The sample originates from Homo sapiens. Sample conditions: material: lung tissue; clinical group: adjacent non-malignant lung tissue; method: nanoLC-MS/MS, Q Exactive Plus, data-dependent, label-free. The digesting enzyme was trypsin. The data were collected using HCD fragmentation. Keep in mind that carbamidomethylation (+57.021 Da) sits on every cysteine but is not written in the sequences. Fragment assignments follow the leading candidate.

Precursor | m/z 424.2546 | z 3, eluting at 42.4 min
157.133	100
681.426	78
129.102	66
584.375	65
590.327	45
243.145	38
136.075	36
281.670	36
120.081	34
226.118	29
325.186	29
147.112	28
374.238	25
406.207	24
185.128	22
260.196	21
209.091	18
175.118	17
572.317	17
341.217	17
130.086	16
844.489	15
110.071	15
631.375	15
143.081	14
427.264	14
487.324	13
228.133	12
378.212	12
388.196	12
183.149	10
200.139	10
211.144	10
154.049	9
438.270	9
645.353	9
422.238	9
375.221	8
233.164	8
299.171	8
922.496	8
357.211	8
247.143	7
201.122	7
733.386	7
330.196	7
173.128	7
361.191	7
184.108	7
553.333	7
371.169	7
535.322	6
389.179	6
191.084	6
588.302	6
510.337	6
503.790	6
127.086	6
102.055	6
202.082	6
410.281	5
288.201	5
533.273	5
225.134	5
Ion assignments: 147.112 y_1 +K; 260.196 y_2 +L; 374.238 y_3 +N; 487.324 y_4 +I; 584.375 y_5 +P; 681.426 y_6 +P; 341.217 y_6 2+; 844.489 y_7 +Y; 185.128 b_2 +AI; 299.171 b_3 +N; 427.264 b_4 +K; 590.327 b_5 +Y; 129.102 y_1-H2O; 130.086 y_1-NH3; 357.211 y_3-NH3; 572.317 b_5-H2O; 157.133 a_2; 183.149 PI-CO internal; 200.139 IN-CO internal; 211.144 PI internal; 228.133 IN internal; 243.145 NK internal; 325.186 PIN internal; 406.207 NKY internal; 422.238 PPIN internal; 438.270 PINL internal; 535.322 PPINL internal; 136.075 immonium Y
Potential peptides:
- AINKYPPINLK | near certain
Modifications: none
Chemical formula: C60H99N15O15
Theoretical neutral mass: 1269.7445 Da
Explained intensity: 66%
Backbone bonds with an ion: 9 of 10
Measured neutral mass: 1269.742 Da